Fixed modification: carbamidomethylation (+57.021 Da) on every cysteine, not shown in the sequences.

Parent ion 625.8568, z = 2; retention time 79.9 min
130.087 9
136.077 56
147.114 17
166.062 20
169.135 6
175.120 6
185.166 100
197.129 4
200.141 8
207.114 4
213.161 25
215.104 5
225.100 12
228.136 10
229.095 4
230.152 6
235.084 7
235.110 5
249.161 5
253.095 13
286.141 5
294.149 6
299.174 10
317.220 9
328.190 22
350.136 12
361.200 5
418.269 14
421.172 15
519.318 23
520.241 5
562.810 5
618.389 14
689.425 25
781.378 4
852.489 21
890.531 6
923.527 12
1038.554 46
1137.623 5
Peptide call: LVDAYAVTTGLK
Certainty: 0.99
PTMs: none; Molecular formula: C57H95N13O18; Precursor error: +5.8 ppm; Cleavages seen: 10 of 11; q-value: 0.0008; Precursor neutral mass: 1249.699 Da
Peak labels: {"185.166": "a2+", "136.077": "immonium Y", "1038.554": "y10+", "689.425": "y7+", "213.161": "b2+", "519.318": "y5+", "328.190": "b3+", "852.489": "y8+", "147.114": "y1+", "421.172": "internal-DAYA", "618.389": "y6+", "418.269": "y4+", "923.527": "y9+", "350.136": "internal-DAY", "130.087": "y1-NH3+", "317.220": "y3+", "286.141": "internal-VDA", "235.110": "internal-AY", "215.104": "internal-VD", "1137.623": "y11+", "207.114": "internal-AY-CO"}

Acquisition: In terms of species, the sample is from Bombyx mori. The sample was digested using trypsin. Mass spectrometer Orbitrap Exploris 480, fragmentation HCD.